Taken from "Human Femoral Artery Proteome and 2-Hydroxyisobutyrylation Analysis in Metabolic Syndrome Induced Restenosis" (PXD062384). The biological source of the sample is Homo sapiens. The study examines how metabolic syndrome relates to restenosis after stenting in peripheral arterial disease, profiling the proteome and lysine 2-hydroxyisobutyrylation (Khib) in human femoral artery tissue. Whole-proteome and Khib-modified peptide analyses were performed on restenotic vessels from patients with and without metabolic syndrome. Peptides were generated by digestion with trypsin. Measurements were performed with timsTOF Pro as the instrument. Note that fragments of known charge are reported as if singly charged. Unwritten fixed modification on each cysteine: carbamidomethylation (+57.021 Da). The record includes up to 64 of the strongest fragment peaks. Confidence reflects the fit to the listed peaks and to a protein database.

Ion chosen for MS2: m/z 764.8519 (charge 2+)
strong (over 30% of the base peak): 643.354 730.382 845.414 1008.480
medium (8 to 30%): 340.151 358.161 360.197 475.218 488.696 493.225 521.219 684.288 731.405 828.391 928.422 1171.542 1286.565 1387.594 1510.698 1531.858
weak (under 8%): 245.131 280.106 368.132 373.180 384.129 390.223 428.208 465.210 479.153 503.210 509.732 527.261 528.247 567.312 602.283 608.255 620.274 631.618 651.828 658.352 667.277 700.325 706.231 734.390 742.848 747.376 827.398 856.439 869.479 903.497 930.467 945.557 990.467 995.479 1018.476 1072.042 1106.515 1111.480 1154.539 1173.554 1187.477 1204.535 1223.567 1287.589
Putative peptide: ELDYYDSPSVNAR
Posterior probability: 99%
Mods: none | Formula: C66H97N17O25 | Error: +3.3 ppm | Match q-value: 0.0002 | Source protein: Alpha-actinin-1 (ACTN1, P12814) | Residues: 463-475 | Protein's organism: Homo sapiens | Precursor neutral mass: 1527.689 Da
Peak annotations:
  340.151 b3-H2O
  358.161 b3
  360.197 y3
  503.210 b4-H2O
  521.219 b4
  643.354 y6
  684.288 b5
  700.325 y12(2+)
  730.382 y7
  827.398 y8-H2O
  828.391 y8-NH3
  845.414 y8
  990.467 y9-H2O
  1008.480 y9
  1171.542 y10
  1286.565 y11